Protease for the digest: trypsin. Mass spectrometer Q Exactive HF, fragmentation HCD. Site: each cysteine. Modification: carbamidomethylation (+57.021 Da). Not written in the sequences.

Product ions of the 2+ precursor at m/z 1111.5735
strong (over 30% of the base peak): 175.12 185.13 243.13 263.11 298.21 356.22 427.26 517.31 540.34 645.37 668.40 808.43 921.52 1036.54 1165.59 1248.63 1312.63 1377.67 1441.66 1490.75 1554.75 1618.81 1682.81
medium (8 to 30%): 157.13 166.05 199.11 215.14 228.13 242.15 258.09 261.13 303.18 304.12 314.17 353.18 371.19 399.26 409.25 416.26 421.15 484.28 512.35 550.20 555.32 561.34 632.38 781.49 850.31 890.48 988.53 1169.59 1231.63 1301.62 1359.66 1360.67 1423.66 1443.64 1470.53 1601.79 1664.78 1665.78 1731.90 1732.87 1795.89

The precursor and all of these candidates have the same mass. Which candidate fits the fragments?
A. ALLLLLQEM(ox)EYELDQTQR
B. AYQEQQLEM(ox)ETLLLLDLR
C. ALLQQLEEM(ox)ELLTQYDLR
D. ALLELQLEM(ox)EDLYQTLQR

D, peptide ALLELQLEM(ox)EDLYQTLQR. Matching the b and y ions to the spectrum gives 4 for A, 1 for B, 3 for C and 21 for D.

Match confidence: firm
Assigned peaks: 157.13 = a2, 175.12 = y1, 185.13 = b2, 215.14 = TL internal, 242.15 = LQ internal, 243.13 = LE internal, 298.21 = b3, 303.18 = y2, 353.18 = ELQ-H2O internal, 356.22 = LLE internal, 371.19 = ELQ internal, 399.26 = a4, 409.25 = b4-H2O, 416.26 = y3, 427.26 = b4, 484.28 = LELQ internal, 512.35 = a5, 517.31 = y4, 540.34 = b5, 645.37 = y5, 668.40 = b6, 781.49 = b7, 808.43 = y6, 921.52 = y7, 1036.54 = y8, 1165.59 = y9, 1248.63 = y10-CH4SO, 1301.62 = b11, 1312.63 = y10, 1377.67 = y11-CH4SO, 1423.66 = y11-H2O, 1441.66 = y11, 1490.75 = y12-CH4SO, 1554.75 = y12, 1618.81 = y13-CH4SO, 1665.78 = y13-NH3, 1682.81 = y13, 1731.90 = y14-CH4SO, 1795.89 = y14